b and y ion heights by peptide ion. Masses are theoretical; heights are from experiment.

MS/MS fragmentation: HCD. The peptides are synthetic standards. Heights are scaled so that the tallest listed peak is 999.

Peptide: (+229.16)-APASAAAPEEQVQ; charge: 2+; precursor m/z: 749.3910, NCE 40
147.08 470 y1+
246.14 190 y2+
301.21 460 b1+
398.26 40 b2+
469.30 110 b3+
556.33 290 b4+
627.37 619 b5+
698.40 999 b6+
769.44 839 b7+
995.54 50 b9+
1124.58 30 b10+
1252.64 10 b11+

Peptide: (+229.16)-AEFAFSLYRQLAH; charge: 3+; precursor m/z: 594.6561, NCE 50
156.08 999 y1+
227.11 120 y2+
301.21 290 b1+
340.20 20 y3+
430.25 869 b2+
577.32 480 b3+
624.36 10 y5+
648.36 350 b4+
657.86 40 b9++
787.42 20 y6+
795.42 100 b5+
882.46 80 b6+
987.54 10 y8+
995.54 20 b7+
1158.60 10 b8+

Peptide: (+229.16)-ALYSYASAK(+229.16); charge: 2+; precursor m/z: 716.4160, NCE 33
301.21 909 b1+
376.28 519 y1+
414.29 999 b2+
447.31 270 y2+
534.34 509 y3+
577.35 629 b3+
605.38 519 y4+
664.39 390 b4+
768.45 370 y5+
827.45 250 b5+
855.48 669 y6+
898.49 300 b6+
985.52 190 b7+
1018.54 539 y7+
1056.56 110 b8+
1131.62 370 y8+

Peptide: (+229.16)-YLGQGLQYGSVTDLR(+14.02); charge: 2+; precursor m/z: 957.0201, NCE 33
189.13 160 y1+
302.22 999 y2+
393.23 240 b1+
417.25 20 y3+
506.32 140 b2+
518.29 10 y4+
563.34 50 b3+
691.40 80 b4+
748.42 50 b5+
761.42 40 y7+
861.50 60 b6+
924.48 30 y8+
989.56 60 b7+
1152.63 10 b8+
1222.64 10 y11+
1407.72 10 y13+

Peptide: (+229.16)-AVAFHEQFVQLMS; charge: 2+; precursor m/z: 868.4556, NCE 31
237.09 30 y2+
301.21 30 b1+
400.28 20 b2+
442.75 130 b6++
471.31 50 b3+
478.23 20 y4+
506.77 649 b7++
580.31 839 b8++
618.38 90 b4+
629.84 639 b9++
693.87 999 b10++
750.41 280 b11++
755.44 70 b5+
884.48 80 b6+
1012.54 50 b7+
1159.61 50 b8+
1258.68 40 b9+

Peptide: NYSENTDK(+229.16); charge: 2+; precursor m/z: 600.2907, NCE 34
278.11 699 b2+
353.70 60 y4++
365.15 170 b3+
376.28 500 y1+
491.30 529 y2+
592.35 500 y3+
706.39 639 y4+
835.44 330 y5+
922.47 999 y6+

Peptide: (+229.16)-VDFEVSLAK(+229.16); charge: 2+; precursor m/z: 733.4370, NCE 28
329.24 310 b1+
376.28 370 y1+
444.27 999 b2+
447.31 350 y2+
560.40 230 y3+
591.33 120 b3+
647.43 360 y4+
720.38 420 b4+
746.50 420 y5+
819.45 350 b5+
875.54 240 y6+
906.48 130 b6+
1019.56 170 b7+
1022.61 639 y7+
1090.60 320 b8+
1137.64 470 y8+

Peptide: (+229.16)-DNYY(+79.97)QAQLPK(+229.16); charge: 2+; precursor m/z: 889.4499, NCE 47
345.20 859 b1+
376.28 430 y1+
459.24 559 b2+
473.33 999 y2+
586.41 80 y3+
622.30 500 b3+
714.47 20 y4+
785.51 20 y5+
865.33 190 b4+
993.39 160 b5+
1064.43 90 b6+
1192.49 30 b7+